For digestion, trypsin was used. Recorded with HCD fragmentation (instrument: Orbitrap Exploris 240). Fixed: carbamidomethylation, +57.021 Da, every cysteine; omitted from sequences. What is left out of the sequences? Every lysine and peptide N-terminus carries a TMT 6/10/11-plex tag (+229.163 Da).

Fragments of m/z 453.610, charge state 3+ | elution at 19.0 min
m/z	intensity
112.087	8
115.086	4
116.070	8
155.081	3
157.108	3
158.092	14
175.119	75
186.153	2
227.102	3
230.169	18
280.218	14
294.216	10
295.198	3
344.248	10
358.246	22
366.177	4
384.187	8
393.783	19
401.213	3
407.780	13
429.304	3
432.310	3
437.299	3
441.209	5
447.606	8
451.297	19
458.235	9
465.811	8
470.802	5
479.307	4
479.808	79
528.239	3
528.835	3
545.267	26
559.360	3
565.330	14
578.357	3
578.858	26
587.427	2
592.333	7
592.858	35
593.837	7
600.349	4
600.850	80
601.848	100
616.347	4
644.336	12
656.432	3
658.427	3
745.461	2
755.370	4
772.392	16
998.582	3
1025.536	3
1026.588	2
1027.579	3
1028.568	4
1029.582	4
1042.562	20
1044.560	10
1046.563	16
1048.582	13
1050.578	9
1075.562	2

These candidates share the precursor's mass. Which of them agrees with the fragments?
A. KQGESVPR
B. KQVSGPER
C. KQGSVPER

Which one? B, KQVSGPER.

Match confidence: confident, 99%
Ions assigned: immonium R-NH3 112.087; int. GP 155.081; y1-H2O 157.108; y1-NH3 158.092; y1 175.119; int. PE 227.102; cleaved tag 230.169; b1²⁺ 294.216; b2²⁺ 358.246; y3-NH3 384.187; y3 401.213; b3²⁺ 407.780; y4-NH3 441.209; p-H2O³⁺ 447.606; b4²⁺ 451.297; y4 458.235; b5-H2O²⁺ 470.802; b5²⁺ 479.808; y5-NH3 528.239; y5 545.267; b1 587.427; b7²⁺ 592.858; y6 644.336; y7-NH3 755.370; y7 772.392